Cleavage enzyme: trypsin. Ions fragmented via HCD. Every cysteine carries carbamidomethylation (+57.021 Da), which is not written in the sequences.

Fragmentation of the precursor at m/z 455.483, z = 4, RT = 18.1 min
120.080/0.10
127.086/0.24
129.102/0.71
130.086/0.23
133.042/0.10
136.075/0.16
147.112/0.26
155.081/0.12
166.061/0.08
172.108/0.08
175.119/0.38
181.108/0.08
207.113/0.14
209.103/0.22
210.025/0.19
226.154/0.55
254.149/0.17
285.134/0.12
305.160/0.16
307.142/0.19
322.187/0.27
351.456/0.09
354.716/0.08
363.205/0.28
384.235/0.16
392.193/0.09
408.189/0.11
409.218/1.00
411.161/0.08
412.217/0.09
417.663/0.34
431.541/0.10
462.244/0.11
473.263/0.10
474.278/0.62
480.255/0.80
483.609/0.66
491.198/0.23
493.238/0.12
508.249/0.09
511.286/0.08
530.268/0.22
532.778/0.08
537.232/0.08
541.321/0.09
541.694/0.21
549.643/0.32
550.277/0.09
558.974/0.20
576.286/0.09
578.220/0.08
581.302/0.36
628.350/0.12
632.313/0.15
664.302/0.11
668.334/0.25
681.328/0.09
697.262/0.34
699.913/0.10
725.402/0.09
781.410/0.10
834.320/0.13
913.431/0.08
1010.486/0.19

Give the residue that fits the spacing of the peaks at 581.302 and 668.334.
Taking the difference yields 87.032, in agreement with serine (S), residue mass 87.032.

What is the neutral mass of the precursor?
1817.903 Da, which is the difference m/z − 1.00728 multiplied by 4.

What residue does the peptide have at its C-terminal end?
That is arginine (R).

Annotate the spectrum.
175.119 → y1
322.187 → y2
409.218 → y3
480.255 → y4
581.302 → y5
668.334 → y6
913.431 → y9
1010.486 → y10
493.238 → y14^3
172.108 → b1
681.328 → b6
576.286 → b11^2
305.160 → y2-NH3
392.193 → y3-NH3
254.149 → b2-NH3
127.086 → b2-H2O^2
462.244 → b4-NH3
664.302 → b6-NH3
411.161 → internal-AHSD
120.080 → imm F

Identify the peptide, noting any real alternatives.
(carb)-KVAHSDKPGSTSTASFR
Reliability: confident

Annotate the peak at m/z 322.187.
Peak at m/z 322.187, assigned y2: the last 2 residues (FR), charge 1+.

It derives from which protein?
Vesicle-associated membrane protein-associated protein A (VAPA, Q9P0L0), residues 205 to 221.

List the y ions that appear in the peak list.
y1, y2, y3, y4, y5, y6, y9, y10 and y14.

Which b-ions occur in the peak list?
b1, b6 and b11.